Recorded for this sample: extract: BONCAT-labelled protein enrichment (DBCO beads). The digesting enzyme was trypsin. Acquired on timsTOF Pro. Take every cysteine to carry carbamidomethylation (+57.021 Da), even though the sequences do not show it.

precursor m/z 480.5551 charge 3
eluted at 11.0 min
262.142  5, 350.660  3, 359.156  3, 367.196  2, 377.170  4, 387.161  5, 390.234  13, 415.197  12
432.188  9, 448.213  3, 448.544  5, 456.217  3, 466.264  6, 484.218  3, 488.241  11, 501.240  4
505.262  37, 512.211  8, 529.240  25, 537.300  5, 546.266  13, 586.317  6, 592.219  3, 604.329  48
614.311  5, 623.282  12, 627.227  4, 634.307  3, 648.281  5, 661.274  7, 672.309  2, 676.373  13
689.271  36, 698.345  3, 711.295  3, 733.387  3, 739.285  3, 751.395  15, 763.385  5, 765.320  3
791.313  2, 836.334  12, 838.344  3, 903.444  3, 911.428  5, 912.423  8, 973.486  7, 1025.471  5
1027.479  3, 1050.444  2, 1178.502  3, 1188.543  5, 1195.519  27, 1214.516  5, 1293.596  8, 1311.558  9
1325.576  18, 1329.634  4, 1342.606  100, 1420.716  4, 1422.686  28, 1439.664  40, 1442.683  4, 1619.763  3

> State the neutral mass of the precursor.
It comes to 1438.643 Da, via (m/z − 1.00728) × 3.

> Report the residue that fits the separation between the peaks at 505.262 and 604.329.
A gap of 99.067 fits valine (V), residue mass 99.068.

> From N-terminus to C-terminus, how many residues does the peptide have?
Residues: 12.

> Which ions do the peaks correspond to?
ion	m/z
y(2)	262.14
y(3)	390.23
y(4)	505.26
y(5)	604.33
y(6)	751.40
y(7)	911.43
y(7)++	456.22
y(8)	1025.47
y(9)	1188.54
y(10)++	623.28
y(11)	1342.61
b(4)	415.20
b(5)	529.24
b(6)	689.27
b(7)	836.33
y(5)-H2O	586.32
y(6)-H2O	733.39
y(6)-H2O++	367.20
y(11)-NH3	1325.58
b(5)-NH3	512.21
a(6)	661.27
p	1439.66
internal DKD	359.16
internal PGYN	432.19
internal PGYNC	592.22
internal PGYNCF	739.29

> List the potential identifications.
{"PPGYNCFVDKDK": "highly likely"}

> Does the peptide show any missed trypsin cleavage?
It contains 1, located after K10.

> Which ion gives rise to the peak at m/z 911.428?
The annotation at m/z 911.428 is y(7), which stands for the last 7 residues (CFVDKDK), charge 1+.

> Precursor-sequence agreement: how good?
Theory gives m/z 480.5590; the error is then -8.1 ppm.

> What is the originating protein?
TBC1 domain family member 24 (Tbc1d24, Q3UUG6), residues 3 to 14.